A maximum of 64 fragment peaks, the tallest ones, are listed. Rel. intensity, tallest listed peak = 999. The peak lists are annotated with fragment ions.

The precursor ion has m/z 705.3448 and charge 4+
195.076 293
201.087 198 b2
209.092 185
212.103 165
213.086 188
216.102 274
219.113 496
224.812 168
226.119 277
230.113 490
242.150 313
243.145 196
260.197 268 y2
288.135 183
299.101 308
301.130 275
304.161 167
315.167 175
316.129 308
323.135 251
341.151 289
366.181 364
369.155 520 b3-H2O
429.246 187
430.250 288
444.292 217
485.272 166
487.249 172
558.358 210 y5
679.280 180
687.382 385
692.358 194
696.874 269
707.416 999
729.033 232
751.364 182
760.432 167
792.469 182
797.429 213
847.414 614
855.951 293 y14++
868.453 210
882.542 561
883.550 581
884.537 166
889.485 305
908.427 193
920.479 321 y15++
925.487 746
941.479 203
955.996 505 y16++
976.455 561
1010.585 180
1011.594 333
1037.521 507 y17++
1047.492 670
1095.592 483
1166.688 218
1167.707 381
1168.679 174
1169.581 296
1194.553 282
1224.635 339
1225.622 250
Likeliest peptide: EAWETQYAEAQQRFEQHQAQVIK
Confidence: good
Mods: none; Error: +1.1 ppm; Explained intensity: 14%; Cleavages seen: 7 of 22; Stretches of unproven order: E1-A2, W3-Q6, A10-Q18, A19-V21, I22-K23

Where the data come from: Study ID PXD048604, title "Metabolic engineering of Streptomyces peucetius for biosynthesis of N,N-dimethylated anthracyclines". The sample was prepared from Streptomyces peucetius subsp. caesius. The proteins were cleaved with trypsin. The instrument was Q Exactive HF, and the fragmentation method was HCD.